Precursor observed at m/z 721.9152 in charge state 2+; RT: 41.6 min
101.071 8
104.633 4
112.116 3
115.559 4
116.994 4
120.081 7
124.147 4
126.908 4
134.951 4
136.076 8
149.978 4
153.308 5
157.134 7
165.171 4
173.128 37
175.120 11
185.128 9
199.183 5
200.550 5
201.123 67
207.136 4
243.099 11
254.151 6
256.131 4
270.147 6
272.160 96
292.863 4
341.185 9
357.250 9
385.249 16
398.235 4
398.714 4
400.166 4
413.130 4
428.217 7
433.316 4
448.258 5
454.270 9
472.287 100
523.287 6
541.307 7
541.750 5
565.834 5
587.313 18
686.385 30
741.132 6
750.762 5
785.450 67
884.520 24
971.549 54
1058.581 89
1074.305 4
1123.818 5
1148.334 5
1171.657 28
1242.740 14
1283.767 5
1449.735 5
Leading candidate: SLALSSVVVDPSIR
Estimated confidence: almost certain
PTMs: none; Formula: C63H111N17O21; Theoretical neutral mass: 1441.8140 Da; Explained intensity: 76%; Cleavages seen: 9 of 13; Protein match: Thyroglobulin (TG, P01266); Location: 2095-2108; Taxon: Homo sapiens
Peaks accounted for:
175.120: y1
472.287: y4
587.313: y5
686.385: y6
785.450: y7
884.520: y8
1058.581: y10
1171.657: y11
201.123: b2
272.160: b3
385.249: b4
971.549: b10
254.151: b3-H2O
454.270: b5-H2O
173.128: a2
357.250: a4
157.134: internal LA-CO
185.128: internal LA

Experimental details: The sample was taken from Homo sapiens. Fragmented using HCD.